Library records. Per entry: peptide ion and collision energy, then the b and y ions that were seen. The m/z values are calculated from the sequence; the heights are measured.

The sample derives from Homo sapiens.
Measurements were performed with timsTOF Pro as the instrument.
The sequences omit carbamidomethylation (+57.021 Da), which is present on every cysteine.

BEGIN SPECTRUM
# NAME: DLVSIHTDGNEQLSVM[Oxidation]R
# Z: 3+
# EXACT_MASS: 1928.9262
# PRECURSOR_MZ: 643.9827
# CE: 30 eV
229.118 [100] b2
322.154 [75] y2
328.187 [42] b3
415.219 [13] b4
421.223 [48] y3
508.255 [89] y4
621.339 [14] y5
655.305 [27] b12^2
665.362 [50] b6
749.397 [85] y6
755.363 [64] b14^2
851.415 [66] y15^2
878.440 [25] y7
907.957 [61] y16^2
992.483 [27] y8
1052.501 [30] b10
1265.579 [33] y11
END SPECTRUM

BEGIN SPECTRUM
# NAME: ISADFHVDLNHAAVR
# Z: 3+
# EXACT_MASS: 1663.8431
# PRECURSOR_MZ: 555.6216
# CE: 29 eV
345.224 [54] y3
387.187 [23] b4
390.727 [61] y7^2
416.262 [27] y4
443.209 [32] b8^2
448.241 [78] y8^2
534.256 [27] b5
553.320 [48] y5
556.772 [36] b10^2
566.305 [100] y10^2
625.302 [52] b11^2
639.839 [76] y11^2
667.363 [21] y6
671.315 [10] b6
697.352 [63] y12^2
732.871 [55] y13^2
745.873 [54] b14^2
776.387 [35] y14^2
780.448 [43] y7
895.474 [89] y8
994.543 [34] y9
END SPECTRUM

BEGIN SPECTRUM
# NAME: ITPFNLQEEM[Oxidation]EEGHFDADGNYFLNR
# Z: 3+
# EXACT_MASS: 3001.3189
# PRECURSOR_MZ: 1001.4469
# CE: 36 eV
402.246 [81] y3
459.260 [74] b4
686.387 [64] b6
712.378 [54] y5
763.345 [51] y13^2
814.446 [88] b7
827.866 [31] y14^2
836.370 [36] b14^2
998.469 [100] y8
1394.601 [51] y23^2
END SPECTRUM

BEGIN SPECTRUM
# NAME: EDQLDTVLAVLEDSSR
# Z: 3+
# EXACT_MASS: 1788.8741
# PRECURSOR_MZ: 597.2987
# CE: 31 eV
245.077 [57] b2
262.151 [36] y2
349.183 [38] y3
373.135 [37] b3
438.725 [39] y8^2
464.210 [37] y4
486.219 [38] b4
593.253 [83] y5
601.246 [46] b5
652.838 [17] y12^2
702.294 [39] b6
706.337 [100] y6
801.362 [46] b7
805.405 [20] y7
876.442 [24] y8
914.447 [39] b8
985.484 [43] b9
989.526 [28] y9
END SPECTRUM

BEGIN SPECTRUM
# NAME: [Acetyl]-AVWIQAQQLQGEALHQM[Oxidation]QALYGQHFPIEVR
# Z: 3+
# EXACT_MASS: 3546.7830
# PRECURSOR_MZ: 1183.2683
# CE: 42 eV
399.203 [47] b3
403.230 [54] y3
449.251 [70] y7^2
512.287 [66] b4
513.280 [43] y8^2
516.314 [26] y4
613.367 [44] y5
623.322 [53] y10^2
679.864 [59] y11^2
711.382 [26] b6
715.383 [36] y12^2
760.435 [50] y6
916.959 [38] y15^2
967.500 [10] b8
985.489 [33] y16^2
1042.031 [32] y17^2
1077.549 [36] y18^2
1080.584 [43] b9
1082.574 [41] y9
1170.581 [22] y20^2
1208.642 [74] b10
1233.615 [63] b21^2
1234.611 [28] y21^2
1291.153 [19] y22^2
1326.155 [32] b23^2
1355.182 [100] y23^2
1394.685 [46] b24^2
1518.759 [33] y26^2
1575.301 [32] y27^2
END SPECTRUM

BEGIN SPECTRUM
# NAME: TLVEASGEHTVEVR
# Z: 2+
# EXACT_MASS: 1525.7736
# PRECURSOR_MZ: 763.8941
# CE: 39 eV
215.139 [79] b2
274.187 [77] y2
314.207 [88] b3
403.230 [100] y3
443.250 [96] b4
502.298 [73] y4
514.287 [60] b5
601.319 [53] b6
603.346 [49] y5
740.405 [36] y6
787.383 [82] b8
869.448 [55] y7
926.469 [74] y8
1013.501 [14] y9
1084.538 [15] y10
1124.558 [49] b11
1213.581 [69] y11
1253.601 [42] b12
1312.649 [53] y12
END SPECTRUM

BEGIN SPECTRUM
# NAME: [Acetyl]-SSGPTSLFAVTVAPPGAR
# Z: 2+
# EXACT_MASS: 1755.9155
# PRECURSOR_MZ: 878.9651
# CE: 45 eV
274.103 [9] b3
303.178 [17] y3
371.156 [7] b4
400.230 [9] y4
472.204 [25] b5
497.283 [100] y5
559.236 [20] b6
568.320 [32] y6
667.389 [15] y7
672.320 [24] b7
768.436 [65] y8
819.388 [14] b8
867.505 [23] y9
890.425 [12] b9
938.542 [17] y10
989.494 [9] b10
1085.610 [21] y11
1090.542 [1] b11
1189.610 [3] b12
1198.694 [5] y12
1285.726 [6] y13
1386.774 [4] y14
END SPECTRUM